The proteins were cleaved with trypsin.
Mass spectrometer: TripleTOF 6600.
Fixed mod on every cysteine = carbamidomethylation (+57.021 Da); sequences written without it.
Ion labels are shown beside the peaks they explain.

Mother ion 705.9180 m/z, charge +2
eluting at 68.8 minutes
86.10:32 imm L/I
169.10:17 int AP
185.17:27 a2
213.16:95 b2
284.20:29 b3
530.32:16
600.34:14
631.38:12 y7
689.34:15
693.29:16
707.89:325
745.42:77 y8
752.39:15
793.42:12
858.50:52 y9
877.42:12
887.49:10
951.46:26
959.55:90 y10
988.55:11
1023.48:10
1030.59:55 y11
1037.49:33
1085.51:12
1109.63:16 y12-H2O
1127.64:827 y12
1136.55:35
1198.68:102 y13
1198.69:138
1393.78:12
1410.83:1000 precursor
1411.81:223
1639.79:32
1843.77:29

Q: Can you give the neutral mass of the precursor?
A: 1409.821 Da = 2 × (m/z − 1.00728).

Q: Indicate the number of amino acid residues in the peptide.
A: Residues: 15.

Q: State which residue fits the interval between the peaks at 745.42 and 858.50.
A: Gap of 113.08 observed, consistent with residue mass 113.08 for leucine or isoleucine (L/I).

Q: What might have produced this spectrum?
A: VLAPATLNTVAAAAK - 99%

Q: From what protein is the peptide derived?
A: Electron transfer flavoprotein subunit alpha (VD17_05840, A0A0F4VEC9), residues 18 to 32 (other genes whose proteins hold it: 25).

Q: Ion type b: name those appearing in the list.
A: b2 and b3.

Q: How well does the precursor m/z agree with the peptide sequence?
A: Using the theoretical m/z of 705.9194, one obtains an error of -2.0 ppm.